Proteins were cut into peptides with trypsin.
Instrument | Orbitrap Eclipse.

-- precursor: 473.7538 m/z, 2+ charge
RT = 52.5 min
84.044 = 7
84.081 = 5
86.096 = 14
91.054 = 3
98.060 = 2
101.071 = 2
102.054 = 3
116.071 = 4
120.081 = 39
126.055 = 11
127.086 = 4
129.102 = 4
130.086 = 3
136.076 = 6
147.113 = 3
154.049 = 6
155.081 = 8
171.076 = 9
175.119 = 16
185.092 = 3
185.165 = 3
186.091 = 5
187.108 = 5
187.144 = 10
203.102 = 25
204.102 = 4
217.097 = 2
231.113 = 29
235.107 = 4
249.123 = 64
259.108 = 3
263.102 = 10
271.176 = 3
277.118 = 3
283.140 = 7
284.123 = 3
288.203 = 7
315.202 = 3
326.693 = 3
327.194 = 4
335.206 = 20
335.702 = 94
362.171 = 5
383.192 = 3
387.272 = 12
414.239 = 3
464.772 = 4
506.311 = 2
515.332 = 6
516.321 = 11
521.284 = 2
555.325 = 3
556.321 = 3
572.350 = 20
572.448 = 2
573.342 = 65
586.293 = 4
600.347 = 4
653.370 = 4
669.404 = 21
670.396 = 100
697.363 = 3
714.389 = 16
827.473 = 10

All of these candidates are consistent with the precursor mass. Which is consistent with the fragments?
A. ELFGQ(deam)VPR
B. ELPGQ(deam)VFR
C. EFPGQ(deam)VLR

Candidate C, EFPGQ(deam)VLR.

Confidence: 0.95
Peak identities:
immonium E-H2O: 84.044
immonium L/I: 86.096
a1: 102.054
immonium F: 120.081
int. PG-CO: 127.086
int. PG: 155.081
y1: 175.119
a2: 249.123
b2-H2O: 259.108
y2-NH3: 271.176
b2: 277.118
y2: 288.203
y6++: 335.702
int. PGQ(deam)V: 383.192
y3: 387.272
y4: 516.321
y5-NH3: 556.321
y5: 573.342
y6-NH3: 653.370
y6: 670.396